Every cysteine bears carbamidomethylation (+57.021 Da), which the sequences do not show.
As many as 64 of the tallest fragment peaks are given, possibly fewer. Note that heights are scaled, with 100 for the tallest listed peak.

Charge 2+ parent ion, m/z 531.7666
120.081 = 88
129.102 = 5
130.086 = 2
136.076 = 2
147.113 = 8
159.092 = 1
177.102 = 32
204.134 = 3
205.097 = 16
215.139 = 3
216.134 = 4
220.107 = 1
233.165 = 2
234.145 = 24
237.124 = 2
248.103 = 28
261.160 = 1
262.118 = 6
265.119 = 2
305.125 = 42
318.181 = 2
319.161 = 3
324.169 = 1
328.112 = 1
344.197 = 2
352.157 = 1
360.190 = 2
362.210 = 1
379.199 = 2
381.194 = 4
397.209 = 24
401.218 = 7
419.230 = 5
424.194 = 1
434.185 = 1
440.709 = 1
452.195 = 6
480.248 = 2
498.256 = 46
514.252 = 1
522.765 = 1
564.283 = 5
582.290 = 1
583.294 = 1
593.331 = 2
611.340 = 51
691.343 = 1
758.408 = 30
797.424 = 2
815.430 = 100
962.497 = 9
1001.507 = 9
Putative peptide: (carb)-GFGFITYSK
Confidence: 90%
Modified residues: carbamylation on the N-terminus | Formula: C51H71N11O14 | Calculated monoisotopic mass: 1061.5182 Da | Precursor error: +0.4 ppm | Matched intensity: 92% | Bonds covered: 8 of 8 | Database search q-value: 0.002 | Order not fixed by the main ion series: none
Annotation: 147.11 [y1], 234.15 [y2], 397.21 [y3], 498.26 [y4], 611.34 [y5], 758.41 [y6], 815.43 [y7], 962.50 [y8], 248.10 [b2], 305.13 [b3], 452.20 [b4], 129.10 [y1-H2O], 130.09 [y1-NH3], 216.13 [y2-H2O], 379.20 [y3-H2O], 480.25 [y4-H2O], 593.33 [y5-H2O], 797.42 [y7-H2O], 434.19 [b4-H2O], 220.11 [a2], 522.77 [prec-H2O++], 177.10 [FG-CO internal], 205.10 [FG internal], 215.14 [IT internal], 233.17 [FI-CO internal], 237.12 [TY-CO internal], 261.16 [FI internal], 265.12 [TY internal], 318.18 [GFI internal], 344.20 [FIT-H2O internal], 362.21 [FIT internal], 419.23 [GFIT internal], 120.08 [imm. F], 136.08 [imm. Y]

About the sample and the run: Species listed for the study: Spodoptera frugiperda and Trichoplusia ni. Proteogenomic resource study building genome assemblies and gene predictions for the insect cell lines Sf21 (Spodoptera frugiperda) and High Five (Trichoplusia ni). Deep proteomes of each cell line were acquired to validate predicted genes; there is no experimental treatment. Digestion protease: trypsin. Peaks come from MaxQuant's processed lists, in which most multiply charged fragments are given as 1+.